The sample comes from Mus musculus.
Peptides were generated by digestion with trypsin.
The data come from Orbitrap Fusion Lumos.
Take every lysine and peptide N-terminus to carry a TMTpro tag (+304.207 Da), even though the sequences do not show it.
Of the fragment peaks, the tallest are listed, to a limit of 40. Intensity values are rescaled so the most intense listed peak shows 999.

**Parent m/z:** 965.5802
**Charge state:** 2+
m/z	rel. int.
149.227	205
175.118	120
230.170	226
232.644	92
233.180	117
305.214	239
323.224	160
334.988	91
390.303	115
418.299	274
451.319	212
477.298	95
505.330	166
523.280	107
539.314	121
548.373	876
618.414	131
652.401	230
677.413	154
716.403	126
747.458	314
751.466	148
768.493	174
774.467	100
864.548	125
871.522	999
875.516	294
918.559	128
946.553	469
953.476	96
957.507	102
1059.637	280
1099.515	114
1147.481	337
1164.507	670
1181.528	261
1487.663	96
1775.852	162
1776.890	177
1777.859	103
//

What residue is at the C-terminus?
K (lysine).

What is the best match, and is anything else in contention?
1. LSLEQALPPEPK [secure, 99%]

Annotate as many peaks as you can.
tag ion 305.214; a1 390.303; b1 418.299; y1 451.319; b2 505.330; y2 548.373; b3 618.414; y3 677.413; b4 747.458; y4 774.467; y5 871.522; b5 875.516; a6 918.559; b6 946.553; b7 1059.637